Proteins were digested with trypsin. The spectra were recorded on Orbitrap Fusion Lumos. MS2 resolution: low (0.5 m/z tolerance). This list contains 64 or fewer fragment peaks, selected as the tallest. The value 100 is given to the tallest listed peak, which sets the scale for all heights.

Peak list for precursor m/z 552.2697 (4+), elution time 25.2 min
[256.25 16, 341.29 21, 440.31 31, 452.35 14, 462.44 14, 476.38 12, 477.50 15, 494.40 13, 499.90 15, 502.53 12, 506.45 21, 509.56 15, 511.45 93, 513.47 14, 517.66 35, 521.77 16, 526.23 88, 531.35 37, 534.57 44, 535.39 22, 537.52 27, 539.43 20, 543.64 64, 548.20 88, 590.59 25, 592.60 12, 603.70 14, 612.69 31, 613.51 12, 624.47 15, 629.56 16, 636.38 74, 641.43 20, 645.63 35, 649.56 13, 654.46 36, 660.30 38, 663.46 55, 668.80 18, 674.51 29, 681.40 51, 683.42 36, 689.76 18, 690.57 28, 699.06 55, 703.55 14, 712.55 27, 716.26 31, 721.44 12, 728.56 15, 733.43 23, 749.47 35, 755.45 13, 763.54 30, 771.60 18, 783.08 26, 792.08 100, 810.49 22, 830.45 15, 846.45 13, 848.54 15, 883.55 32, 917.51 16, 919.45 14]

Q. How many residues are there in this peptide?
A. Number of residues: 20.

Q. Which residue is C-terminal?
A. R, that is, arginine.

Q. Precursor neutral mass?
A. Subtract 1.00728 from the m/z and multiply the result by 4: 2205.050 Da.

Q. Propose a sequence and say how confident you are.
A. ANDHTERVVSDTAEGIAHQR - 0.99

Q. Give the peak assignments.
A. 440.31 = y3 | 462.44 = b8 2+ | 511.45 = y4 | 539.43 = b5 | 548.20 = prec-H2O 4+ | 612.69 = b11 2+ | 624.47 = y5 | 636.38 = y17 3+ | 663.46 = b12 2+ or y6-H2O | 681.40 = y6 | 699.06 = b13 2+ | 763.54 = b14 2+ | 783.08 = b15-H2O 2+ | 792.08 = b15 2+ | 810.49 = y7 | 848.54 = b16 2+

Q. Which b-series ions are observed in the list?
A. b5, b8, b11, b13, b14, b15 and b16.

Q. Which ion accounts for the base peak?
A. That's b15 2+ at m/z 792.08, in other words the first 15 residues (ANDHTERVVSDTAEG), charge 2+.

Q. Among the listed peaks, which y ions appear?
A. y3, y4, y5, y6, y7 and y17.

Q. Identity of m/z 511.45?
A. The signal at m/z 511.45 corresponds to y4, namely the last 4 residues (AHQR), charge 1+.